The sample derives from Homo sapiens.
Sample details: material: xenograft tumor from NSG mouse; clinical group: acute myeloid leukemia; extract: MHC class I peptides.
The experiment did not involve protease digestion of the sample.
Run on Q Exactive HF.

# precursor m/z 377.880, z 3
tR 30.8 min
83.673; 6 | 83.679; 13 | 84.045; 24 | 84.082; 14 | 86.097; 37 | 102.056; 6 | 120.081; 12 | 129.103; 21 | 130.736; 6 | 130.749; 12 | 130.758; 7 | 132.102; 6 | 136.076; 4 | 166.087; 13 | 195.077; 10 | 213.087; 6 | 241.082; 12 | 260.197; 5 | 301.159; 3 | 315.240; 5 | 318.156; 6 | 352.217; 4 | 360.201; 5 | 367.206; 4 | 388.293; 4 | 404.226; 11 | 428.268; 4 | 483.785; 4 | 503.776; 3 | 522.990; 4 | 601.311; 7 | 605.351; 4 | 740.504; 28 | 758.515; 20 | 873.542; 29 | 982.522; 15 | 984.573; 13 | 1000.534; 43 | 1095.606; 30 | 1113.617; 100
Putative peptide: EEDEKLKKL
Confidence in the match: very high
Elemental formula: C49H86N12O18 | Backbone bonds with an ion: 6 of 8 | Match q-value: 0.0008 | Protein: Transcriptional activator Myb (MYB, P10242) | Protein positions: 46-54 | Taxon: Homo sapiens | Precursor neutral mass: 1130.618 Da | Order taken from the database: K5-L6
Labelled peaks: immonium E-H2O at 84.045; immonium K-NH3 at 84.082; immonium L/I at 86.097; a1+ at 102.056; y1+ at 132.102; b2-H2O+ at 241.082; y2+ at 260.197; y5++ at 315.240; y3+ at 388.293; y7-H2O++ at 428.268; y6-H2O+ at 740.504; y6+ at 758.515; y7+ at 873.542; b8-H2O+ at 982.522; y8-H2O+ at 984.573; b8+ at 1000.534